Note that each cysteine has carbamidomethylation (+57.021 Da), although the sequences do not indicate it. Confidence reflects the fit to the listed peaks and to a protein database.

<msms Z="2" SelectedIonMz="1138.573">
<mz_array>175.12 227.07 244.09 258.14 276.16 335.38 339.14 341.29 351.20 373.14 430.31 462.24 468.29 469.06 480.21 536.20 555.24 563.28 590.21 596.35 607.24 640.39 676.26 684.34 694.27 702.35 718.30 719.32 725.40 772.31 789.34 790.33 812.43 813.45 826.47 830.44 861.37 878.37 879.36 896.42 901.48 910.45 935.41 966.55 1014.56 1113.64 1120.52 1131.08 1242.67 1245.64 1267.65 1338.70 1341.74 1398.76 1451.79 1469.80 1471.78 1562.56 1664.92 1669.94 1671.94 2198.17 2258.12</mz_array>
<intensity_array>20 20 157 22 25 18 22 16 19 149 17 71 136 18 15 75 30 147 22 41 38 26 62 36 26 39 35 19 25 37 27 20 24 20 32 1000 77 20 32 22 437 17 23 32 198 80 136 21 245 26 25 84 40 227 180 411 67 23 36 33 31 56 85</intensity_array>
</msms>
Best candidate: NEEYASIAGVEVLAPGITWEK
Confidence in the match: 99%
Modified residues: none; Formula: C103H158N24O34; Monoisotopic mass: 2275.1372 Da; Bonds covered: 16 of 20; Organism: Nematostella vectensis; Observed mass: 2275.131 Da
Ions assigned:
276.16 y2 +EK
462.24 y3 +W
563.28 y4 +T
830.44 y7 +PGI
901.48 y8 +A
1014.56 y9 +L
1113.64 y10 +V
1242.67 y11 +E
1341.74 y12 +V
1398.76 y13 +G
1469.80 y14 +A
244.09 b2 +NE
373.14 b3 +E
536.20 b4 +Y
607.24 b5 +A
694.27 b6 +S
935.41 b9 +IAG
258.14 y2-H2O
812.43 y7-H2O
1451.79 y14-H2O
227.07 b2-NH3
590.21 b5-NH3
676.26 b6-H2O
789.34 b7-H2O
790.33 b7-NH3
861.37 b8-NH3

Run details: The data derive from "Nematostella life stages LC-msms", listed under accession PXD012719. The sample material stems from Nematostella vectensis. Protease: trypsin. Instrument = Q Exactive. Where isotope peaks gave a fragment's charge, it was converted to its singly charged m/z.